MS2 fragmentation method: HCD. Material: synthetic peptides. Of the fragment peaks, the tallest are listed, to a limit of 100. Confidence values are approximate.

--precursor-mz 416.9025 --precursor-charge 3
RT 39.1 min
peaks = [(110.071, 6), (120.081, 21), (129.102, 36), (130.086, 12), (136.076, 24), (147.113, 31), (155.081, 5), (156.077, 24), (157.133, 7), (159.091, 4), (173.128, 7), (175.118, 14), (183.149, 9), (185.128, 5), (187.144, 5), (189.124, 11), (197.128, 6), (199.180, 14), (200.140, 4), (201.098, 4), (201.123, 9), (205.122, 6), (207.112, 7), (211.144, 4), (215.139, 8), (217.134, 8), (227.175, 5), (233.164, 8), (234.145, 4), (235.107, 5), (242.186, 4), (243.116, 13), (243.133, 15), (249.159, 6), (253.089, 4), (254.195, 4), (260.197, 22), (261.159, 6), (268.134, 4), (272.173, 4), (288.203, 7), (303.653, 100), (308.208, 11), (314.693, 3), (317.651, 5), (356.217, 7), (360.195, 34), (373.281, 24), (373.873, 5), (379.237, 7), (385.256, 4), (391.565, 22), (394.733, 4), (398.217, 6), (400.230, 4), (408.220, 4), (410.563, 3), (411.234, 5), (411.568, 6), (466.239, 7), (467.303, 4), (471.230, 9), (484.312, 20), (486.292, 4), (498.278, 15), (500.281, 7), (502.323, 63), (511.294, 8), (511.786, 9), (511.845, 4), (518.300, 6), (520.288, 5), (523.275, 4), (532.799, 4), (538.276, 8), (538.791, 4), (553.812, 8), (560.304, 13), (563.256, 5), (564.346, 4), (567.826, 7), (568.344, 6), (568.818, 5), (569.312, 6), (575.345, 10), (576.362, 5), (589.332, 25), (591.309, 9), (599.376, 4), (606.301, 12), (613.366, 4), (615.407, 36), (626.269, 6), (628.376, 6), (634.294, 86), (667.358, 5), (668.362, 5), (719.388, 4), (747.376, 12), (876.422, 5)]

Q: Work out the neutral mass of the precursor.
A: First m/z − 1.00728, then × 3: 1247.686 Da.

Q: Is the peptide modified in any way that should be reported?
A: Nope.

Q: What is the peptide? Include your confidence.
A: AARDGYLELLK, 99%

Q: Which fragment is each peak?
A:
| m/z | ion |
|---|---|
| 129.102 | y1-H2O |
| 130.086 | y1-NH3 |
| 136.076 | imm. Y |
| 147.113 | y1 |
| 187.144 | y3++ |
| 242.186 | y2-H2O |
| 260.197 | y2 |
| 308.208 | y5++ |
| 317.651 | b6++ |
| 356.217 | internal LEL |
| 373.281 | y3 |
| 471.230 | b5 |
| 484.312 | y4-H2O |
| 502.323 | y4 |
| 553.812 | y9++ |
| 589.332 | y10++ |
| 606.301 | a6 |
| 615.407 | y5 |
| 634.294 | b6 |
| 719.388 | a7 |
| 747.376 | b7 |
| 876.422 | b8 |

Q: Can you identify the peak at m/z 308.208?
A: At m/z 308.208 the ion is y5++, which denotes the last 5 residues (LELLK), charge 2+.

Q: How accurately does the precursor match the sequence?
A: Calc. m/z 416.9031, error -1.4 ppm.